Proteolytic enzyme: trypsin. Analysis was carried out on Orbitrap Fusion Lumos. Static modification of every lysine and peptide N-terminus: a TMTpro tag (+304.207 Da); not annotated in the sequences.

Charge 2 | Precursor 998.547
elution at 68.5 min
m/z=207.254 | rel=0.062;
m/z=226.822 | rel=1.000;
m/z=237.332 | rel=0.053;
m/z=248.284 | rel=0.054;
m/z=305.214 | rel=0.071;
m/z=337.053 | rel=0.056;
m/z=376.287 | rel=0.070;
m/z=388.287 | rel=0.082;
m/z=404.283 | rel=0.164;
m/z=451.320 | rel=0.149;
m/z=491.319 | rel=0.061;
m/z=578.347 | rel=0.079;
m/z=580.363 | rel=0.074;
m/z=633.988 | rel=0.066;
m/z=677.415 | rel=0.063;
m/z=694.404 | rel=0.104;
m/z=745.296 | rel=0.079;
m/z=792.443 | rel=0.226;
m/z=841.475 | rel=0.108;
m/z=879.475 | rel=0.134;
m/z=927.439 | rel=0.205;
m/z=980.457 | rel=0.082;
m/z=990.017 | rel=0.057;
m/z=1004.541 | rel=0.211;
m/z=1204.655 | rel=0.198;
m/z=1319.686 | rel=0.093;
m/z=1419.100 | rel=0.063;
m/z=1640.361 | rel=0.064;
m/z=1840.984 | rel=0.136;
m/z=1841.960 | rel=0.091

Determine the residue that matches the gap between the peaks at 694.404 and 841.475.
A residue mass of 147.068, that of phenylalanine (F), matches the observed gap of 147.071.

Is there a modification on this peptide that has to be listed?
The answer is yes: deamidation on N5.

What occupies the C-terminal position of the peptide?
The residue is lysine (K).

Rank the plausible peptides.
VSSVN[Deamidated]SIYFNEK
Certainty: confident, 99%

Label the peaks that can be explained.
{"792.443": "b5", "1004.541": "y5", "1204.655": "y7", "404.283": "b1", "451.320": "y1", "879.475": "b6", "841.475": "y4", "694.404": "y3", "1319.686": "y8", "578.347": "b3", "580.363": "y2", "305.214": "whole tag", "376.287": "a1", "677.415": "b4", "491.319": "b2"}

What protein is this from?
Similar to cell wall-associated protein wapA (Bd0109, Q6MRH5), residues 421 to 432.

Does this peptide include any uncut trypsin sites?
Zero.